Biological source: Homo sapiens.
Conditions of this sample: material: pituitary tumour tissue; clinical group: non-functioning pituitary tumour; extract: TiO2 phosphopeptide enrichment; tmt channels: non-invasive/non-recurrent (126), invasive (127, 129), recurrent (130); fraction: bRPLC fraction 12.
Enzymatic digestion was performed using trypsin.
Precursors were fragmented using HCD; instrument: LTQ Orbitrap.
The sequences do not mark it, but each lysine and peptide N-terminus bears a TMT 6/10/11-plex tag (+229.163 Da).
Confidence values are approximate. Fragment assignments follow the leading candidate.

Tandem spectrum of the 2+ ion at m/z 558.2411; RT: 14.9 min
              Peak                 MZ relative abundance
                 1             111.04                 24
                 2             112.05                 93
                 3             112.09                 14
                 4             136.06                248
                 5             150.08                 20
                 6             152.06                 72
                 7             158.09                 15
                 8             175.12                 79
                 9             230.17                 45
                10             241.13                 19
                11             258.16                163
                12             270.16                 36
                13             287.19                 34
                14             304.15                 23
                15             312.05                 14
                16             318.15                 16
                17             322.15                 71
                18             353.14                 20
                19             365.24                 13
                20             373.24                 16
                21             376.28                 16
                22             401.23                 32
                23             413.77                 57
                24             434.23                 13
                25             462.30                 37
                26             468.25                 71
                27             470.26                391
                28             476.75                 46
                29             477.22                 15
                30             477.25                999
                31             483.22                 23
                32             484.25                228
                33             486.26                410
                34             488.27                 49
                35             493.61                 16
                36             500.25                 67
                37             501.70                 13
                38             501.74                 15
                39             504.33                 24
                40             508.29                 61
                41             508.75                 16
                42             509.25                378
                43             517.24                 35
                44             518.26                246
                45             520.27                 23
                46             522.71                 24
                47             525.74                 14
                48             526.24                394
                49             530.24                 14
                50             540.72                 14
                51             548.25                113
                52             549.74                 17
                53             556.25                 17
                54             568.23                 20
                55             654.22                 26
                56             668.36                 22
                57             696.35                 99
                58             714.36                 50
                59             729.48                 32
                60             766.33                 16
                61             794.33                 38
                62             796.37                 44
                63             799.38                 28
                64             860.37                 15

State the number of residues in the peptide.
Its length is 7 residues.

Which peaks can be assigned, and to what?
{"y1": 175.12, "y2": 322.15, "y4": 548.25, "b1": 287.19, "b2": 401.23, "b3": 568.23, "b5": 794.33, "y1-NH3": 158.09, "y2-CH4SO": 258.16, "y4-CH4SO": 484.25, "y4-H2O": 530.24, "b3-H3PO4": 470.26, "b5-H3PO4": 696.35, "a2": 373.24, "a5": 766.33, "parent-H3PO4^2": 509.25, "parent-CH4SO^2": 526.24, "immonium R-NH3": 112.09, "intact tag": 230.17}

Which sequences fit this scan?
GNS(+79.97)PEM(+15.99)R
Estimated confidence: 99%

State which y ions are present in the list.
y1, y2 and y4.

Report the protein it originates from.
Junctional cadherin 5-associated protein (JCAD, Q9P266), residues 883 to 889.

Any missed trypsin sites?
None.

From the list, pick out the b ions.
b1, b2, b3 and b5.